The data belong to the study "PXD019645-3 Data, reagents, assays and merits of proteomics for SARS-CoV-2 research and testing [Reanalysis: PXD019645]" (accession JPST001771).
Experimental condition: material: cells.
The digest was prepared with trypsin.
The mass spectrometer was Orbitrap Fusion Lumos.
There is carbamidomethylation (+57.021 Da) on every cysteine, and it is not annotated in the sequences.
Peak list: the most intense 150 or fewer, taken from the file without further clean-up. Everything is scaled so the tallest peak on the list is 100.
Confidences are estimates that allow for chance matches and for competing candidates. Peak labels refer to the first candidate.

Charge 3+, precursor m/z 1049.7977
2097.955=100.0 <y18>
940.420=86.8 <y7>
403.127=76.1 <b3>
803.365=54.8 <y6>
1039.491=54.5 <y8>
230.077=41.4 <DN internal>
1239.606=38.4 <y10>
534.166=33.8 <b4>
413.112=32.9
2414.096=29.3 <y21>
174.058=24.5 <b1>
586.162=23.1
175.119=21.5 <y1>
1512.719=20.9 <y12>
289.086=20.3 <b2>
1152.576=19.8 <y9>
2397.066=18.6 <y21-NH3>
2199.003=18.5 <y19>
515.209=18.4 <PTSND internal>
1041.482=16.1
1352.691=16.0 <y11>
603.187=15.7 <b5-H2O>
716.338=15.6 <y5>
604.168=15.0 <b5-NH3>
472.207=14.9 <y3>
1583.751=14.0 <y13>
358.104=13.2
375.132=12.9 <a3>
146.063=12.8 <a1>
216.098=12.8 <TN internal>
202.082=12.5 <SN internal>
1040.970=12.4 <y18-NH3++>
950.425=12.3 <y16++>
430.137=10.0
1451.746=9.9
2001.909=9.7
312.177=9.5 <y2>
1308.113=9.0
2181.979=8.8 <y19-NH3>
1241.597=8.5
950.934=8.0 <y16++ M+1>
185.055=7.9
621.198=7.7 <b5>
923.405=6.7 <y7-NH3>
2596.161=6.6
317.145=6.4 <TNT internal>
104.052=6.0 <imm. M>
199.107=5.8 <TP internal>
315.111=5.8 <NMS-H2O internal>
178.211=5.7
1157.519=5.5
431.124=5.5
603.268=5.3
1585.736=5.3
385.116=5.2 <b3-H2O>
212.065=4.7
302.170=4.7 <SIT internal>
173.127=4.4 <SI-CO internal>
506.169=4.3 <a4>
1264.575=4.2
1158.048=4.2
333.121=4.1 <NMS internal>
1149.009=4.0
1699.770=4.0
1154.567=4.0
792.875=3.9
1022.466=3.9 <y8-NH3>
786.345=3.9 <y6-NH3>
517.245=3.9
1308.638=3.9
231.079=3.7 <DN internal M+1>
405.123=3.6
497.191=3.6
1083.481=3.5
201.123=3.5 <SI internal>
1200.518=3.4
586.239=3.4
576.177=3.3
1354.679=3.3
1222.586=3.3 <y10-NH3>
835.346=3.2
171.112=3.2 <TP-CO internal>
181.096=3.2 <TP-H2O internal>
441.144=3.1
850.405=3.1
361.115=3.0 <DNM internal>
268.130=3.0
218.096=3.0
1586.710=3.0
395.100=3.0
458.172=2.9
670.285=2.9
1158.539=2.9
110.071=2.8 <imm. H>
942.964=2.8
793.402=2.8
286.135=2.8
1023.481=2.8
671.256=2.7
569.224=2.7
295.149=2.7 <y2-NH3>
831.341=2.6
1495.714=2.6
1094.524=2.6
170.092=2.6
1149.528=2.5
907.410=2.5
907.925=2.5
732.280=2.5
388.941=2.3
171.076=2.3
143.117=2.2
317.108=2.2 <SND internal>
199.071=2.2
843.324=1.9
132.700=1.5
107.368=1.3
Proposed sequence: (ac)-MDNMSITNTPTSNDACLSIVHSLMCHR [0.99]
Calculated monoisotopic mass: 3146.3712 Da
Precursor mass error: +0.0 ppm
Share of listed intensity explained: 75%
Backbone bonds with an ion: 21 of 26
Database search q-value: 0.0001
Observed mass: 3146.371 Da
Residues whose order the peaks leave open: T7-N8, P10-T11, S12-D14, L23-M24